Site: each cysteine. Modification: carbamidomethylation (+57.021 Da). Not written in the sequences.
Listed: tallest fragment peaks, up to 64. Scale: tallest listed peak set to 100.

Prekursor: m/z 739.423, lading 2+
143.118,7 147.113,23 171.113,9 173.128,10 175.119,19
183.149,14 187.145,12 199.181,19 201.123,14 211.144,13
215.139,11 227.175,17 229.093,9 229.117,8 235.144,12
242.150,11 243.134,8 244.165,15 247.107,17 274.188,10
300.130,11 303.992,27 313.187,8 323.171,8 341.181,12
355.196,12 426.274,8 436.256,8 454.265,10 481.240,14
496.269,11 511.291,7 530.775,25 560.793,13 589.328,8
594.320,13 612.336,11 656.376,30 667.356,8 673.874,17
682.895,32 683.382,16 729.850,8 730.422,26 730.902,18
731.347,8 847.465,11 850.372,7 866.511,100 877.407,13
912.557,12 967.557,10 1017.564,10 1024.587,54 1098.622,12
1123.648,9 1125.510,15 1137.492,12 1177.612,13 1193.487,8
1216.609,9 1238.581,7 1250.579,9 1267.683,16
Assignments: 175.119 -> y1 +R, 274.188 -> y2 +V, 656.376 -> y6, 866.511 -> y8 +PL, 967.557 -> y9 +T, 1024.587 -> y10 +G, 1123.648 -> y11 +V, 211.144 -> b2 +LP, 355.196 -> b4 +GS, 454.265 -> b5 +V, 511.291 -> b6 +G, 612.336 -> b7 +T, 673.874 -> y14-H2O^2+, 436.256 -> b5-H2O, 594.320 -> b7-H2O, 183.149 -> a2, 426.274 -> a5, 730.422 -> precursor-H2O^2+, 730.902 -> precursor-NH3^2+, 201.123 -> internal VE-CO, 229.117 -> internal VE, 341.181 -> internal PGSV
Likeliest peptide: LPGSVGTPLPGVEVR (prob. 99%)
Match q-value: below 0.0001; Species: Bos taurus; Precursor neutral mass: 1476.831 Da; Order not fixed by the main ion series: L1-P2, G3-S4, P8-L9, P10-E13

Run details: Origin (species): Bos taurus. Sample conditions: material: testes parenchyma. The protease here was trypsin. Measured on Q Exactive (HCD).